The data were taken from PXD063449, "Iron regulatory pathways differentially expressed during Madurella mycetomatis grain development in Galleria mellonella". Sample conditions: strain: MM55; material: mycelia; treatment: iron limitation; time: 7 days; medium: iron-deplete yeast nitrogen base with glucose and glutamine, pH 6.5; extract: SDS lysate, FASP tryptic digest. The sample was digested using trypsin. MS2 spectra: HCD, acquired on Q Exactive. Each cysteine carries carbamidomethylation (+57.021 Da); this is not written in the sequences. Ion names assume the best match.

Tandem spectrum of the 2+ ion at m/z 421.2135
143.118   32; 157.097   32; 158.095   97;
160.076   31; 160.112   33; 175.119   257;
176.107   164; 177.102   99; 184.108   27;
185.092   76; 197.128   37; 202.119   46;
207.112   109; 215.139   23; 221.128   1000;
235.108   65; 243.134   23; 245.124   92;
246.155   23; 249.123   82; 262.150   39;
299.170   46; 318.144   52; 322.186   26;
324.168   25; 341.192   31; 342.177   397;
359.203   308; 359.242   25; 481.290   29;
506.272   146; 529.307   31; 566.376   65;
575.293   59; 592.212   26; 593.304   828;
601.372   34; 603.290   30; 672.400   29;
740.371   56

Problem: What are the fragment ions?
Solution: y1 at 175.119, y2 at 262.150, y3 at 359.203, y4 at 506.272, y5 at 593.304, y6 at 740.371, b2 at 249.123, y2-NH3 at 245.124, y3-H2O at 341.192, y3-NH3 at 342.177, y5-H2O at 575.293, b3-H2O at 318.144, a2 at 221.128, int PS-CO at 157.097, int PS at 185.092, int FS-CO at 207.112, int FS at 235.108

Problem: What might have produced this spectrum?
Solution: TFSFPSR
Probability correct: 0.99

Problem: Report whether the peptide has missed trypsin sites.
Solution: None present.

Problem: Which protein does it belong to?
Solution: 30 kDa heat shock protein (MMYC01_201036, A0A175WDG0), residues 168 to 174.

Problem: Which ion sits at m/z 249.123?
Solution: What appears at m/z 249.123 is b2, namely the first 2 residues (TF), charge 1+.

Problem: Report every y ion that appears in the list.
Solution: y1, y2, y3, y4, y5 and y6.